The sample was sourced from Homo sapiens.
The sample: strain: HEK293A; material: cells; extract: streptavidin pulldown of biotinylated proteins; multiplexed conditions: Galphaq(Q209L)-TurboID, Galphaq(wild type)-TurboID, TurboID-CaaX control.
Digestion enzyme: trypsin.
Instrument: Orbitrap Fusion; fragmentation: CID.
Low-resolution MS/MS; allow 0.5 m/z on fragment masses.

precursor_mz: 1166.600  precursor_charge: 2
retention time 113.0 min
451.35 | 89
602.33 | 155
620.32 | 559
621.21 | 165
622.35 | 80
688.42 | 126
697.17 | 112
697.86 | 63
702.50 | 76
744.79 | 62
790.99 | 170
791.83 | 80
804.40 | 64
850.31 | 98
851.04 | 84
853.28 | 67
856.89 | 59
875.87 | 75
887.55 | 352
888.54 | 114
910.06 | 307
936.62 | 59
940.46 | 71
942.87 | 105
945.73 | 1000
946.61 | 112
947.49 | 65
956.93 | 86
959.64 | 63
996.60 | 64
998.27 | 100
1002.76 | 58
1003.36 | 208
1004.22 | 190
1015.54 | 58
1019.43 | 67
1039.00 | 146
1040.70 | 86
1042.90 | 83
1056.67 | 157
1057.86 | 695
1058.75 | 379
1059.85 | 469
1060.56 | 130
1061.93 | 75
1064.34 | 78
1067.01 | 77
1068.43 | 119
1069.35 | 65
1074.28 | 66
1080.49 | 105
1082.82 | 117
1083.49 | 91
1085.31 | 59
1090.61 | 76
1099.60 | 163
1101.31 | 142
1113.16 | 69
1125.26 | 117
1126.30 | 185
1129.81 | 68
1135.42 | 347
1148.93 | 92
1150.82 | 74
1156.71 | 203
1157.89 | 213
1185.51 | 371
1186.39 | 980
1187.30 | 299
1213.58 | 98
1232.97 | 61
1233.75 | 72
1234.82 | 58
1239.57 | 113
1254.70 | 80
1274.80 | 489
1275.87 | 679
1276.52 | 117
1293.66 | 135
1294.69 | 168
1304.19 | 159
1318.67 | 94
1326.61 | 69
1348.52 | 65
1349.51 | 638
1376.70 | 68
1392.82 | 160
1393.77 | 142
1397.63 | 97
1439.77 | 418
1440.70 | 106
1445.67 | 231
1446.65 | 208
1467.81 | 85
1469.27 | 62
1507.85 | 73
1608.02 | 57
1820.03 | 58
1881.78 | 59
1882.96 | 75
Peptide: VDIDAPDVDVHGPDWHLK(+304.21) - confident
Theoretical neutral mass: 2331.1820 Da
Share of listed intensity explained: 27%
Bond coverage: 12 of 17
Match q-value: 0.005
From protein: Neuroblast differentiation-associated protein AHNAK (AHNAK, Q09666)
Measured neutral mass: 2331.185 Da
Peak labels: 451.35: y1, 697.17: y9 2+, 887.55: y4, 888.54: y4 13C, 910.06: y13 2+, 940.46: b9, 945.73: y14 2+, 1002.76: y5, 1003.36: y15 2+, 1059.85: y16 2+, 1099.60: y6, 1156.71: y7, 1157.89: p-H2O 2+, 1233.75: b12, 1234.82: b12 13C, 1293.66: y8, 1392.82: y9, 1393.77: y9 13C, 1445.67: b14, 1446.65: b14 13C, 1507.85: y10, 1881.78: b17, 1882.96: b17 13C